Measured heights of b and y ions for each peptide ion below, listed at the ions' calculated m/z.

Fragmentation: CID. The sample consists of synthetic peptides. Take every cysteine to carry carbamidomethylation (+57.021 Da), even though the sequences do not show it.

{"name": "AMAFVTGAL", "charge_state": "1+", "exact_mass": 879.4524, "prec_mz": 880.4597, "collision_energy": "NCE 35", "Mz": [260.160, 274.122, 361.208, 421.190, 460.277, 520.259, 607.345, 621.307, 678.328, 678.382, 749.365, 809.423], "height": [1, 1, 5, 5, 7, 20, 7, 17, 29, 29, 100, 1], "label": ["y3", "b3", "y4", "b4", "y5", "b5", "y6", "b6", "b7", "y7", "b8", "y8"]}

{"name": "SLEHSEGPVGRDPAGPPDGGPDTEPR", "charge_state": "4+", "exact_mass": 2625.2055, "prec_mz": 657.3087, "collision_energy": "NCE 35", "Mz": [201.111, 201.123, 251.635, 272.172, 309.148, 330.166, 342.153, 357.674, 370.664, 383.860, 386.185, 401.214, 414.696, 419.190, 422.202, 454.553, 467.225, 468.725, 472.209, 478.232, 497.235, 497.239, 502.262, 520.736, 529.590, 545.257, 554.257, 561.941, 564.264, 569.262, 575.286, 597.773, 600.283, 617.289, 619.290, 629.638, 632.799, 633.291, 638.298, 648.645, 670.649, 681.818, 683.299, 708.991, 714.342, 716.844, 720.670, 739.331, 740.321, 745.355, 771.363, 793.882, 809.370, 817.382, 828.385, 837.374, 842.408, 845.893, 847.065, 895.427, 899.921, 928.432, 936.442, 943.412, 956.943, 972.464, 1005.469, 1040.464, 1137.517, 1178.028, 1213.552, 1264.592, 1265.576, 1362.628, 1432.682], "height": [1, 1, 1, 7, 1, 1, 1, 23, 1, 1, 5, 3, 2, 1, 1, 1, 1, 4, 1, 1, 4, 4, 5, 4, 6, 1, 1, 3, 1, 27, 1, 9, 6, 4, 10, 2, 10, 2, 15, 24, 1, 1, 1, 2, 14, 20, 1, 1, 1, 100, 4, 7, 2, 1, 5, 1, 1, 4, 1, 1, 10, 9, 1, 4, 25, 1, 1, 14, 1, 1, 1, 1, 1, 1, 1], "label": ["y3²⁺", "b2", "y4²⁺", "y2", "y5²⁺", "b3", "b6²⁺", "y6²⁺", "b7²⁺", "b11³⁺", "y7²⁺", "y3", "y8²⁺", "b8²⁺", "b12³⁺", "b13³⁺", "b4", "b9²⁺", "y9²⁺", "b14³⁺", "b10²⁺", "b15³⁺", "y4", "y10²⁺", "b16³⁺", "y16³⁺", "b5", "b17³⁺", "y17³⁺", "y11²⁺", "b11²⁺", "y12²⁺", "b18³⁺", "y5", "b19³⁺", "y19³⁺", "b12²⁺", "y13²⁺", "b20³⁺", "y20³⁺", "b21³⁺", "y14²⁺", "b6", "b22³⁺", "y6", "b14²⁺", "y22³⁺", "y15²⁺", "b7", "b15²⁺", "y7", "b16²⁺", "y24³⁺", "y16²⁺", "y8", "b8", "b17²⁺", "y17²⁺", "y25³⁺", "y18²⁺", "b18²⁺", "b19²⁺", "b9", "y9", "b20²⁺", "y20²⁺", "b21²⁺", "y10", "y11", "b24²⁺", "y24²⁺", "b12", "y13", "y14", "b14"]}

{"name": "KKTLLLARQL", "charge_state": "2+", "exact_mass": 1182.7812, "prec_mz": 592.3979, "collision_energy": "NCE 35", "Mz": [257.197, 260.160, 292.710, 349.252, 357.237, 358.245, 413.779, 416.262, 462.821, 464.303, 471.329, 487.299, 526.851, 528.350, 584.413, 600.383, 697.497, 713.467, 768.534, 826.551, 924.635, 927.599, 1052.694, 1055.693], "height": [12, 3, 1, 1, 6, 2, 1, 10, 5, 1, 10, 26, 100, 54, 35, 31, 16, 28, 8, 26, 10, 68, 1, 21], "label": ["b2", "y2", "b5²⁺", "b6²⁺", "y6²⁺", "b3", "y7²⁺", "y3", "b8²⁺", "y8²⁺", "b4", "y4", "b9²⁺", "y9²⁺", "b5", "y5", "b6", "y6", "b7", "y7", "b8", "y8", "b9", "y9"]}

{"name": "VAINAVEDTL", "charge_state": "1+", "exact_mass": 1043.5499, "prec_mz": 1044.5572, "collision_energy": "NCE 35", "Mz": [348.177, 398.240, 469.277, 477.219, 568.345, 576.288, 647.325, 697.388, 761.368, 812.415, 874.452, 913.463, 945.489], "height": [1, 2, 14, 1, 36, 4, 5, 24, 11, 49, 11, 100, 1], "label": ["y3", "b4", "b5", "y4", "b6", "y5", "y6", "b7", "y7", "b8", "y8", "b9", "y9"]}